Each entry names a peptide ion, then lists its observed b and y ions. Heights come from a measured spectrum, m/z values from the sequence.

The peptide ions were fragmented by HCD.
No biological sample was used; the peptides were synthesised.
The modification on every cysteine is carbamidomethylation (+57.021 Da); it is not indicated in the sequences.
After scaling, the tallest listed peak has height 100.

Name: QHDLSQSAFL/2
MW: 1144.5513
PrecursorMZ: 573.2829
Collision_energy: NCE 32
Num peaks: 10
132.102 38 y1
266.125 10 b2
279.170 100 y2
398.683 12 b7^2
494.236 13 b4
581.268 18 b5
709.326 19 b6
796.358 26 b7
867.396 69 b8
1014.464 9 b9

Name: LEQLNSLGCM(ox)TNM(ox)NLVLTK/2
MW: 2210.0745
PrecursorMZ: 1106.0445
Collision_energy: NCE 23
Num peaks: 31
147.113 7 y1
248.160 37 y2
361.245 96 y3
371.193 30 b3
460.313 33 y4
484.277 19 b4
573.397 7 y5
598.320 22 b5
685.352 22 b6
687.440 11 y6
798.436 33 b7
834.475 7 y7
855.457 7 b8
864.410 11 y15^2
920.952 22 y16^2
948.518 11 y8
984.981 41 y17^2
1015.488 7 b9
1049.566 15 y9
1162.523 7 b10
1196.601 19 y10
1263.571 7 b11
1356.632 19 y11
1413.653 100 y12
1526.738 26 y13
1613.770 30 y14
1727.812 22 y15
1751.776 15 b15
1840.897 4 y16
1850.844 26 b16
1963.929 7 b17

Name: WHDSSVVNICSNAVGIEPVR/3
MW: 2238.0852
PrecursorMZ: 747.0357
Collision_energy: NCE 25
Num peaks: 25
175.119 6 y1
324.146 4 b2
371.240 23 y3
385.232 4 y7^2
463.212 8 b8^2
500.283 23 y4
519.754 10 b9^2
613.367 10 y5
670.388 100 y6
700.307 6 b12^2
712.305 15 b6
714.867 8 y13^2
735.825 48 b13^2
769.457 52 y7
785.359 4 b14^2
811.373 19 b7
813.870 4 b15^2
840.494 15 y8
925.416 31 b8
954.537 15 y9
1038.500 21 b9
1041.569 23 y10
1198.531 4 b10
1201.599 25 y11
1470.643 2 b13

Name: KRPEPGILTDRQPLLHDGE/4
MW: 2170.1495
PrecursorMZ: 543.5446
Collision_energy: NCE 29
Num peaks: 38
148.060 9 y1
205.082 4 y2
256.153 7 b4^2
285.203 3 b2
304.679 10 b5^2
320.109 3 y3
333.190 18 b6^2
389.732 42 b7^2
446.274 12 b8^2
457.168 20 y4
464.597 3 b12^3
465.241 9 y12^3
496.798 1 b9^2
496.948 2 b13^3
502.935 1 y13^3
511.299 21 b4
532.778 9 y9^2
534.642 1 b14^3
554.293 16 y15^3
570.252 12 y5
590.291 14 y10^2
618.023 2 b16^3
629.658 1 y17^3
640.815 90 y11^2
656.366 3 b17^3
665.373 32 b6
675.373 2 b18^3
681.692 4 y18^3
683.336 2 y6
696.391 4 b12^2
697.357 100 y12^2
753.899 10 y13^2
778.457 19 b7
780.389 5 y7
782.410 16 y14^2
801.460 3 b14^2
830.936 6 y15^2
858.002 5 b15^2

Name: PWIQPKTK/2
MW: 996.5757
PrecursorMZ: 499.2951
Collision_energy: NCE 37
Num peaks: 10
147.113 12 y1
248.160 26 y2
284.139 71 b2
376.255 9 y3
397.223 12 b3
473.308 100 y4
525.282 7 b4
601.367 7 y5
714.451 26 y6
900.530 21 y7

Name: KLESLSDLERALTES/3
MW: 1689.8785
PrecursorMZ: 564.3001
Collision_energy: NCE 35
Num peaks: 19
106.050 100 y1
235.092 7 y2
242.186 14 b2
336.140 9 y3
371.229 17 b3
458.261 14 b4
571.345 22 b5
586.320 30 b10^2
621.838 53 b11^2
658.377 9 b6
676.362 8 y6
678.380 53 b12^2
728.904 44 b13^2
773.404 34 b7
793.425 33 b14^2
805.405 15 y7
886.488 9 b8
918.489 3 y8
1242.669 3 b11

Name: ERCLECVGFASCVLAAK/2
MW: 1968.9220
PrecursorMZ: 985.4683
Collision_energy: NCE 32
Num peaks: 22
147.113 85 y1
218.150 80 y2
289.187 100 y3
402.271 55 y4
502.718 19 b8^2
576.252 33 b9^2
611.771 65 b10^2
655.287 19 b11^2
688.308 33 b5
735.302 19 b12^2
748.402 36 y7
848.339 27 b6
920.947 14 y16^2
947.407 43 b7
1004.429 31 b8
1151.497 42 b9
1222.534 39 b10
1309.566 27 b11
1469.597 34 b12
1568.665 39 b13
1681.750 18 b14
1823.824 14 b16

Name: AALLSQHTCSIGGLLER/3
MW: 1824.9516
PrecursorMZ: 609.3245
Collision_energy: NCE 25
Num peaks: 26
143.081 14 b2
175.119 3 y1
256.166 32 b3
304.162 2 y2
369.250 6 b4
379.232 2 y7^2
417.246 6 y3
456.282 2 b5
491.742 1 b9^2
530.330 2 y4
535.258 3 b10^2
587.351 10 y5
621.817 14 y11^2
644.373 51 y6
648.822 3 b13^2
685.846 7 y12^2
729.362 100 y13^2
757.457 5 y7
785.904 91 y14^2
842.446 57 y15^2
844.489 7 y8
877.965 6 y16^2
1004.519 4 y9
1069.510 6 b10
1105.567 5 y10
1242.626 2 y11